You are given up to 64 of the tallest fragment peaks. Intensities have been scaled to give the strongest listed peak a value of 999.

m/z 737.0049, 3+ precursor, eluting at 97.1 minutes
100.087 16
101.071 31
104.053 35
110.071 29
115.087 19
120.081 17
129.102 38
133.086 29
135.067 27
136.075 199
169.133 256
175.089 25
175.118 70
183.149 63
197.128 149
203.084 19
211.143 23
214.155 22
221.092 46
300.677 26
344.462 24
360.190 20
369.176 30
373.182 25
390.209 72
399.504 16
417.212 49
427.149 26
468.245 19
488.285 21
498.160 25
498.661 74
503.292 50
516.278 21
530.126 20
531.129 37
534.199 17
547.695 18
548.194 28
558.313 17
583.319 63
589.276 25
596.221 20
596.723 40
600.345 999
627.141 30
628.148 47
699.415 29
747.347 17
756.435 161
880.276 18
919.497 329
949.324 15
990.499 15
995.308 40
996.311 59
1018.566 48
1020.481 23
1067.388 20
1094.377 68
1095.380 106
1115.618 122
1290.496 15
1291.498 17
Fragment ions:
mz,ion
101.07,imm(Q)
104.05,imm(M)
136.08,imm(Y)
169.13,VP-CO internal
175.09,a2
175.12,y1
183.15,PI-CO internal
197.13,VP internal
203.08,b2
211.14,PI internal
221.09,YG internal
300.68,y5++
360.19,PVY internal
369.18,PGVD internal
373.18,y3-NH3
390.21,y3
417.21,PVYG internal
468.25,PGVDV internal
503.29,y4
516.28,PVYGV internal
558.31,y10++
583.32,y5-NH3
600.35,y5
627.14,b5
699.42,y6
756.44,y7
880.28,b8
919.50,y8
995.31,b9
1018.57,y9
1094.38,b10
1115.62,y10
1290.50,b12
1291.50,b12 isotope
Top hit: MAQENPGVDVPVYGVPINTR with an iron(III) ion in place of three protons (+52.911 Da); the site is not settled [90%]
Source protein: CDP-diacylglycerol--serine O-phosphatidyltransferase PssA (pssA, P23830); Measured neutral mass: 2207.993 Da

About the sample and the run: A multicistronic plasmid carrying several genes relevant to a synthetic cell, forming a partial minimal genome, was expressed in the recombinant PURE cell-free system. The digesting enzyme was trypsin. Which instrument? Q Exactive.